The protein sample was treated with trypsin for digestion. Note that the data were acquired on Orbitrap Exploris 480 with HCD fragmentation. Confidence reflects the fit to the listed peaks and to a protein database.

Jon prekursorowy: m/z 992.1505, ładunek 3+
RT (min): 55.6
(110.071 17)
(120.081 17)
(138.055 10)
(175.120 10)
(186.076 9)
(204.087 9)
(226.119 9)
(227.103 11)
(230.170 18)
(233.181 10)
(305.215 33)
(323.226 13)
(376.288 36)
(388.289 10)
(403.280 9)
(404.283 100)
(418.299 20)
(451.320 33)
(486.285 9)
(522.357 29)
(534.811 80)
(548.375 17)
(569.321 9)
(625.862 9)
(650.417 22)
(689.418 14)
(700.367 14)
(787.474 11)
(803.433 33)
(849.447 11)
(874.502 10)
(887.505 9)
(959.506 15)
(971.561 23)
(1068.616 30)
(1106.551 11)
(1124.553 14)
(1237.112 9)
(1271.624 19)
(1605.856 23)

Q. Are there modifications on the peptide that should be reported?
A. Yes, it bears a TMTpro tag on the N-terminus, carbamidomethylation on C5, phosphorylation on S14 and a TMTpro tag on K21.

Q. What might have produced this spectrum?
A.
#1 [TMTpro]-VPSTC[Carbamidomethyl]SSTFPEELS[Phospho]PPSHQAK[TMTpro] (very high, 99%)

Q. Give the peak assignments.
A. y1 = 451.320, y2 = 522.357, y3 = 650.417, y4 = 787.474, y5 = 874.502, y6 = 971.561, y6 2+ = 486.285, y7 = 1068.616, y7 2+ = 534.811, b1 = 404.283, b4 = 689.418, b5 = 849.447, b8 = 1124.553, b9 = 1271.624, y8-H3PO4 2+ = 569.321, y9-H3PO4 2+ = 625.862, y12-H3PO4 = 1605.856, y12-H3PO4 2+ = 803.433, y20-H3PO4 2+ = 1237.112, b8-H2O = 1106.551, a1 = 376.288, prec-H3PO4 3+ = 959.506, PE internal = 227.103, immonium H = 110.071, immonium F = 120.081, whole tag = 305.215

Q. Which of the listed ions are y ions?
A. y1, y2, y3, y4, y5, y6 and y7.

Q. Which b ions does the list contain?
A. b1, b4, b5, b8 and b9.

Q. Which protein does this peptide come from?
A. Nuclear mitotic apparatus protein 1 (NUMA1, Q14980), residues 156 to 176.